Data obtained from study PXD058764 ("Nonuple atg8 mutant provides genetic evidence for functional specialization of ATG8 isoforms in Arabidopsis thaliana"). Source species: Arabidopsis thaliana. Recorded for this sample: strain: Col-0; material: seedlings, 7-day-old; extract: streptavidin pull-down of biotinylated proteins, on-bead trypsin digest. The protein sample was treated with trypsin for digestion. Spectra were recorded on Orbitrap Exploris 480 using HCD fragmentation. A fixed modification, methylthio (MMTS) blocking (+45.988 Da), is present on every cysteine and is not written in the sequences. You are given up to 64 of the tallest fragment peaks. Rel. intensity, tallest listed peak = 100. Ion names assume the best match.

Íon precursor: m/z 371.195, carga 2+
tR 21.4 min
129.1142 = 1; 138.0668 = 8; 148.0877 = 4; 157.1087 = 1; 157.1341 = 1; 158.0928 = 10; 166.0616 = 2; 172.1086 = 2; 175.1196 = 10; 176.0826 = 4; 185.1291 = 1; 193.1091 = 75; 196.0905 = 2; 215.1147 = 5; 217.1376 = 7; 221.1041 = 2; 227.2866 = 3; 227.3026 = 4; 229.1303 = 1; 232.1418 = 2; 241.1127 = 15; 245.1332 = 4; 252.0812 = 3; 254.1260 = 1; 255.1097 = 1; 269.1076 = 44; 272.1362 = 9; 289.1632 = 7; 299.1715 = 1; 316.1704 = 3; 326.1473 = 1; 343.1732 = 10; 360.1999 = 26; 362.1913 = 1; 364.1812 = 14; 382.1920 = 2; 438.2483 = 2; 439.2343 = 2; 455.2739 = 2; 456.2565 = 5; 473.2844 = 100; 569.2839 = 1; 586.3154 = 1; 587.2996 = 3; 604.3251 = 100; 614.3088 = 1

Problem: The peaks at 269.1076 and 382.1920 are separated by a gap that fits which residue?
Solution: The spacing comes out at 113.0844. That corresponds to leucine or isoleucine (L/I), residue mass 113.0841.

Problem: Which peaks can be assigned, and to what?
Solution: 473.2844 is y5 | 604.3251 is y6 | 269.1076 is b2 | 360.1999 is y4 | 241.1127 is a2 | 364.1812 is b3-H2O | 158.0928 is y1-NH3 | 175.1196 is y1 | 343.1732 is y4-NH3 | 272.1362 is y3-NH3 | 289.1632 is y3 | 217.1376 is internal-ML-CO | 456.2565 is y5-NH3 | 215.1147 is y2-NH3 | 245.1332 is internal-ML | 587.2996 is y6-NH3 | 316.1704 is internal-MLA | 382.1920 is b3 | 232.1418 is y2 | 362.1913 is precursor-H2O^2 | 185.1291 is internal-LA | 299.1715 is internal-LAGG | 157.1087 is y1-H2O | 157.1341 is internal-LA-CO | 129.1142 is imm R

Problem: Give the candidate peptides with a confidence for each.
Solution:
1. HMLAGGR | 99%

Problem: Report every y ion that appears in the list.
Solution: y1, y2, y3, y4, y5 and y6.

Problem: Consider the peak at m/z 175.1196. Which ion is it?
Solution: Peak at m/z 175.1196, assigned y1: the last residue (R), charge 1+.